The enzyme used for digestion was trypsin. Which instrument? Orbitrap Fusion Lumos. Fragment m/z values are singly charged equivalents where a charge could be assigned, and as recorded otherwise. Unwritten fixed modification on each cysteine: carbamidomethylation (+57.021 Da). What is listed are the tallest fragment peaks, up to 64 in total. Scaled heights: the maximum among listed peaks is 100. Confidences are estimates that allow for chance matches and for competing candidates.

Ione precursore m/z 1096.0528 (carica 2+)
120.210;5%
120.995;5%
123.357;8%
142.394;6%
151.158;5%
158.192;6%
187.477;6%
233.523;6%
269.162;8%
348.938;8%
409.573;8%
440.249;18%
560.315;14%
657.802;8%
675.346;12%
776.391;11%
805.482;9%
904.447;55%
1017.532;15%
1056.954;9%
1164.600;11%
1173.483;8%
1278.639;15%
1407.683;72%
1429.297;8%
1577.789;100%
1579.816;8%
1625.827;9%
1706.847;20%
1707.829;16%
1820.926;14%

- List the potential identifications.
  SGLNLEGLENFIQTDASINR
Certainty: confident

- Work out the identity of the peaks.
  [(560.32, "y5"), (675.35, "y6"), (776.39, "y7"), (904.45, "y8"), (1017.53, "y9"), (1164.60, "y10"), (1278.64, "y11"), (1407.68, "y12"), (1577.79, "y14"), (1706.85, "y15")]